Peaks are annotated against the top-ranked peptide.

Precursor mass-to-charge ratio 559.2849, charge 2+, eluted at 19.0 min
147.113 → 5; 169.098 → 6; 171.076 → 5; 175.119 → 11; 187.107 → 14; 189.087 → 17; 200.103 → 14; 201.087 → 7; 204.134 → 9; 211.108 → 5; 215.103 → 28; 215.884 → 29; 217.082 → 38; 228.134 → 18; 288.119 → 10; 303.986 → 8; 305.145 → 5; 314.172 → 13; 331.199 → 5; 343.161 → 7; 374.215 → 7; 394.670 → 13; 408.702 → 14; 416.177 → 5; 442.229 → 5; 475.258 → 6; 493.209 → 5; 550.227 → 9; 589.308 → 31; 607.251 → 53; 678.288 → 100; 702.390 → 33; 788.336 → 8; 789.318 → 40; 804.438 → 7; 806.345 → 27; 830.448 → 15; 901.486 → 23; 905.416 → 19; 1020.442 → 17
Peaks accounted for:
175.119  y1
189.087  a2
217.082  b2
288.119  b3
374.215  y3
416.177  b4
475.258  y4
589.308  y5
702.390  y6
830.448  y7
901.486  y8
Likeliest peptide: SEAQINTAQR
Estimated confidence: 0.99
Modifications: none | Formula: C44H76N16O18 | Theoretical neutral mass: 1116.5523 Da | Explained intensity: 28% | Cleavages seen: 7 of 9
Probably co-isolated: VDVQAGGC(cam)EGK, 2+, precursor 560.26. Ions: y1 147.113, y2 204.134, b2 215.103, b3 314.172, b4 442.229, y4 493.209, y5 550.227, y6 607.251, y7 678.288, y8 806.345, y9 905.416, y10 1020.442

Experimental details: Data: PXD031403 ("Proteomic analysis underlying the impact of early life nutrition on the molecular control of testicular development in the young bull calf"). The sample derives from Bos taurus. Sample details: material: testes parenchyma. Proteins were cut into peptides with trypsin. The fragmentation method was HCD, and the measurements were made on Q Exactive.